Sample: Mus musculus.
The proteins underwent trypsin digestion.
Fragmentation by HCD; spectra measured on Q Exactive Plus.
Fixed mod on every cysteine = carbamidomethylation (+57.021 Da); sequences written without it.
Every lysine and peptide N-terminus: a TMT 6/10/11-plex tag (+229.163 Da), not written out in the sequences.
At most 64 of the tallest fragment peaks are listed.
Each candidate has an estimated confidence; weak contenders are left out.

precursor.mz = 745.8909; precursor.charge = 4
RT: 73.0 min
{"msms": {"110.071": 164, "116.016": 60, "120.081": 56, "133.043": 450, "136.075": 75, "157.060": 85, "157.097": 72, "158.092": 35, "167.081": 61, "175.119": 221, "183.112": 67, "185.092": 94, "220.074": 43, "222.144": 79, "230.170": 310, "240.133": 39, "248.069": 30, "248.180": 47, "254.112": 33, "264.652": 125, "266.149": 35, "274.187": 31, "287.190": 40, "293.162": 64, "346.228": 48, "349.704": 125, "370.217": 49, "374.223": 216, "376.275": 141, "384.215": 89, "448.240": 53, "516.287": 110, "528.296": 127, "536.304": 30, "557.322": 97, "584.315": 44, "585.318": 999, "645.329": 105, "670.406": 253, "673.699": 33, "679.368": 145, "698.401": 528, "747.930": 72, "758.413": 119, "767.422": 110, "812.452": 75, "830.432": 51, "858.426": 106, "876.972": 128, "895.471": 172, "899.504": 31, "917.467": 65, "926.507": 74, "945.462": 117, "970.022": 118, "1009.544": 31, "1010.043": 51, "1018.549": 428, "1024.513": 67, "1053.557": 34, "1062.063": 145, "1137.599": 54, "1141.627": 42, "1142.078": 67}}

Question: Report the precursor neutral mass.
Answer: Result 2979.534 Da; calc: (m/z − 1.00728) × 4.

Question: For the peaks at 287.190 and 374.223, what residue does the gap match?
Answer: The spacing of 87.033 matches serine (S), whose residue mass is 87.032.

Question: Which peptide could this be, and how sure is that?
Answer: GSPGGLCSPSVEEKLEHLENQVR [99%]

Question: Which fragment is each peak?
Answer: 110.071 Imm-H | 133.043 Imm-C(cam) | 157.097 SP-CO internal | 158.092 y1-NH3 | 167.081 SP-H2O internal | 175.119 y1 | 185.092 SP internal | 220.074 CS-CO internal | 230.170 intact tag | 248.069 CS internal | 274.187 y2 | 287.190 b1 | 346.228 a2 | 374.223 b2 | 448.240 y7²⁺ | 516.287 y4 | 528.296 b4 | 557.322 a5 | 585.318 b5 | 645.329 y5 | 670.406 a6 | 679.368 y15³⁺ | 698.401 b6 | 747.930 y10²⁺ | 758.413 y6 | 812.452 y11²⁺ | 830.432 a7 | 858.426 b7 | 876.972 y12²⁺ | 895.471 y7 | 899.504 PSVEEK internal | 917.467 a8 | 926.507 y13²⁺ | 945.462 b8 | 970.022 y14²⁺ | 1009.544 y15-H2O²⁺ | 1010.043 y15-NH3²⁺ | 1018.549 y15²⁺ | 1024.513 y8 | 1053.557 y16-NH3²⁺ | 1062.063 y16²⁺ | 1137.599 y9 | 1142.078 y17²⁺

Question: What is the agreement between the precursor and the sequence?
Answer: Since the calculated m/z is 745.8945, the error works out to -4.9 ppm.

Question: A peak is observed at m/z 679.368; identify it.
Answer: m/z 679.368 corresponds to y15³⁺, i.e. the last 15 residues (PSVEEKLEHLENQVR), charge 3+.

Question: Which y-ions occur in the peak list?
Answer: y1, y2, y4, y5, y6, y7, y8, y9, y10, y11, y12, y13, y14, y15, y16 and y17.

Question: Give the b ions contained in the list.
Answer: b1, b2, b4, b5, b6, b7 and b8.